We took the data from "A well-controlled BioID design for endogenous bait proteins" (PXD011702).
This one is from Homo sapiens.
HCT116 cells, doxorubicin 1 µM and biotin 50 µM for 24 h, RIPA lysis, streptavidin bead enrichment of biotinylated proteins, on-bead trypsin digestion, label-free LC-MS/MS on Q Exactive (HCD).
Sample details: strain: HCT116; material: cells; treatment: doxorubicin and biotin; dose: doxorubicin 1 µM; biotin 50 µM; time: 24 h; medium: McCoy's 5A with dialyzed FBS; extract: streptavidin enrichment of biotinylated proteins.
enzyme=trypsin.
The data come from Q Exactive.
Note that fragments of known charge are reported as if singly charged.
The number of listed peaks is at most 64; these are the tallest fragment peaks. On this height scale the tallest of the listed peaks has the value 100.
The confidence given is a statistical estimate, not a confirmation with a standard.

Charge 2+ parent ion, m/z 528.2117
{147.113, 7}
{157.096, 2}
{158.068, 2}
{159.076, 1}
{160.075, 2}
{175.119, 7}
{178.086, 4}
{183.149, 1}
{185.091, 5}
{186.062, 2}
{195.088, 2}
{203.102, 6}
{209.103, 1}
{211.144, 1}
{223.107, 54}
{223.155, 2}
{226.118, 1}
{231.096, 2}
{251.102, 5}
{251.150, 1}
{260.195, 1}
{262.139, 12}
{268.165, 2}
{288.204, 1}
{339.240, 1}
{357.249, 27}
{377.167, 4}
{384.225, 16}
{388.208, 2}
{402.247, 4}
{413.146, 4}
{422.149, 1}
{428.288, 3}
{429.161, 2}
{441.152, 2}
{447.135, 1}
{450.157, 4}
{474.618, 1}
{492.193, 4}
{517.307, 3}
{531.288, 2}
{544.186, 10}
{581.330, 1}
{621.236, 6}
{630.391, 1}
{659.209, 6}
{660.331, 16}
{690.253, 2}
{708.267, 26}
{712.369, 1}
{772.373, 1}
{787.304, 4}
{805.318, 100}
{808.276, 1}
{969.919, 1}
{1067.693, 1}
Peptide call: SYPSEDDDK, 99%
Formula: C43H62N10O21
Monoisotopic mass: 1054.4091 Da
Precursor mass error: -0.2 ppm
Matched intensity: 64%
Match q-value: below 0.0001
Protein: Chromobox protein homolog 1 (CBX1, P83916)
Taxon: Homo sapiens
Precursor neutral mass: 1054.409 Da
Peak assignments:
mz,ion
147.113,y1
262.139,y2
377.167,y3
492.193,y4
621.236,y5
708.267,y6
805.318,y7
251.102,b2
690.253,y6-18
787.304,y7-18
223.107,a2
157.096,internal PS-28
185.091,internal PS
429.161,internal PSED
447.135,internal SEDD
544.186,internal PSEDD